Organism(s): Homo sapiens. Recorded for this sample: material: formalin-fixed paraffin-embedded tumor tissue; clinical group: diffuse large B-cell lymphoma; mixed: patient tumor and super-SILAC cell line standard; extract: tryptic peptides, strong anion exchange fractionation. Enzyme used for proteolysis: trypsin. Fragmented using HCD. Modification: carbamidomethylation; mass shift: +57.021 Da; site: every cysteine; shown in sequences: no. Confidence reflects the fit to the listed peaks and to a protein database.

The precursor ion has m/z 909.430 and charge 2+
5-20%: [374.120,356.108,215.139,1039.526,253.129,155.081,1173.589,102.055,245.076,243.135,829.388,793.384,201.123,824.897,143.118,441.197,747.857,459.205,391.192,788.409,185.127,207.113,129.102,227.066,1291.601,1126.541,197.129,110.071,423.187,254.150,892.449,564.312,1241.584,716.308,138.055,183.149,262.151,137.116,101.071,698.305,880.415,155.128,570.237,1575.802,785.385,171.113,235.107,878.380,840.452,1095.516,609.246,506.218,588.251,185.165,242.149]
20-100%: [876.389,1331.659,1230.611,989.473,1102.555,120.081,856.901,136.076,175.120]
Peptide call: EN[Deamidated]EITGALLPCLDESR
Confidence: 99%
Also possible: none close
Matched intensity: 57%
Species: Homo sapiens
Fragment annotation: 876.389 = y7 | 1331.659 = y12 | 1230.611 = y11 | 989.473 = y8 | 1102.555 = y9 | 175.120 = y1 | 374.120 = b3 | 356.108 = b3-H2O | 215.139 = internal-IT | 1039.526 = b10 | 1173.589 = y10 | 102.055 = a1 | 245.076 = b2 | 243.135 = internal-EI | 829.388 = b8 | 459.205 = internal-N[Deamidated]EIT | 391.192 = y3 | 185.127 = internal-AL | 227.066 = b2-H2O | 197.129 = internal-IT-H2O | 716.308 = b7 | 262.151 = y2 | 698.305 = b7-H2O | 570.237 = b5-H2O | 506.218 = y4 | 588.251 = b5 | 242.149 = internal-GAL